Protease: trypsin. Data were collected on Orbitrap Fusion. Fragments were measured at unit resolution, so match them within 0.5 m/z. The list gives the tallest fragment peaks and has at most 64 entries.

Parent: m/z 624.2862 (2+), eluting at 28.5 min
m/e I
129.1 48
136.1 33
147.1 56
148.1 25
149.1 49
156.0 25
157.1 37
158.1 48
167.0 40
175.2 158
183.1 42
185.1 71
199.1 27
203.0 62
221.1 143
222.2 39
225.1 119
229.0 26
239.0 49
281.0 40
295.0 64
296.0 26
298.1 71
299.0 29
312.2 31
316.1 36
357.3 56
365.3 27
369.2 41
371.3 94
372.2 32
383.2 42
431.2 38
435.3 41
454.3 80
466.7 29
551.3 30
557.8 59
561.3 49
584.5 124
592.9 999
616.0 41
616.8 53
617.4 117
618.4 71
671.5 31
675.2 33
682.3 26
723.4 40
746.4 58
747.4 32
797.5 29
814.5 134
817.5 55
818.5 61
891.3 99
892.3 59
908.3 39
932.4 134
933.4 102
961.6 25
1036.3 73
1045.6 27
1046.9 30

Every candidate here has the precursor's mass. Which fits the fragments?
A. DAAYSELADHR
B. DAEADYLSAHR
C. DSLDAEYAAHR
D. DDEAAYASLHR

DSLDAEYAAHR, labeled C. The matched b and y ions number 2 for A, 8 for B, 13 for C and 5 for D.

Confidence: 0.99
Assignments: [(136.1, "immonium Y"), (175.2, "y_1"), (185.1, "b_2-H2O"), (298.1, "b_3-H2O"), (312.2, "y_2"), (316.1, "b_3"), (365.3, "y_3-H2O"), (383.2, "y_3"), (431.2, "b_4"), (454.3, "y_4"), (617.4, "y_5"), (746.4, "y_6"), (747.4, "y_6 13C"), (817.5, "y_7"), (932.4, "y_8"), (933.4, "y_8 13C"), (1045.6, "y_9")]